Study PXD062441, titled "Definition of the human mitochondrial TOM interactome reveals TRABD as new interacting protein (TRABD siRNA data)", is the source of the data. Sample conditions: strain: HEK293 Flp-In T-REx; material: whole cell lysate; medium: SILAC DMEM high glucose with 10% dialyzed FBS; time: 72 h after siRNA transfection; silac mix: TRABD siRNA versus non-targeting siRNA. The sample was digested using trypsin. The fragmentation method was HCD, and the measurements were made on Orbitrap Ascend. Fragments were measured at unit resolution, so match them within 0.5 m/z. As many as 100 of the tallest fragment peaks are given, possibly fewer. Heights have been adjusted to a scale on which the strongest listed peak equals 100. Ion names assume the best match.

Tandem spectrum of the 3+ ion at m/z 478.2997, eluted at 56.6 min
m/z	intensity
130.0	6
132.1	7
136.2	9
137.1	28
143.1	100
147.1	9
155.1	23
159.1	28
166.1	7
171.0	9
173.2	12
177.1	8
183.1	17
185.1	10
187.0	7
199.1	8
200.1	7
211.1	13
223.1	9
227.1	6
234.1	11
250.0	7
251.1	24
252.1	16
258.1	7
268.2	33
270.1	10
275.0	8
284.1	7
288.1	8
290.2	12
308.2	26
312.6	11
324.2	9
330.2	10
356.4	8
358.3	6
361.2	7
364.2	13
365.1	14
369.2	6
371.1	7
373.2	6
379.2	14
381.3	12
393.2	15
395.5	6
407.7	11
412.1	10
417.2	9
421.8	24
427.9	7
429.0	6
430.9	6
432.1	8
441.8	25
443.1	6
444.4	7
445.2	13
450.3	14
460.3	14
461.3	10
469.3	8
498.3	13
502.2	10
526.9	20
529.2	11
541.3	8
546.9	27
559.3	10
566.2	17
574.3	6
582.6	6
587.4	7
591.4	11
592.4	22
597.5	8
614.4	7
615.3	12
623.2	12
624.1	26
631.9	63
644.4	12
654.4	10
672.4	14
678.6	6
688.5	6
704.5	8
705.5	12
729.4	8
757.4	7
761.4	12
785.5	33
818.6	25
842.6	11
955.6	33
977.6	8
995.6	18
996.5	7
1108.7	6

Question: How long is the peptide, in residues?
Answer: Peptide length = 14 residues.

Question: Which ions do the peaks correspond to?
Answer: 155.1 = y1 +K(+8), 268.2 = y2 +L, 381.3 = y3 +I, 591.4 = y5 +LP, 704.5 = y6 +L, 818.6 = y8 +GG, 955.6 = y9 +H, 546.9 = y10++ +H, 631.9 = y12++ +GI, 688.5 = y13++ +I, 615.3 = b6, 308.2 = b6++, 672.4 = b7 +G, 729.4 = b8 +G, 842.6 = b9 +L, 526.9 = b11++ +LP, 137.1 = y1-H2O, 143.1 = a2, 450.3 = a5, 587.4 = a6, 365.1 = b8++ or y10+++, 421.8 = b9++ or y12+++, 460.3 = b5-H2O or y4-H2O

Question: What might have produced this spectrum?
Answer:
#1 GIGIHHGGLLPILK(+8) (confident, 99%)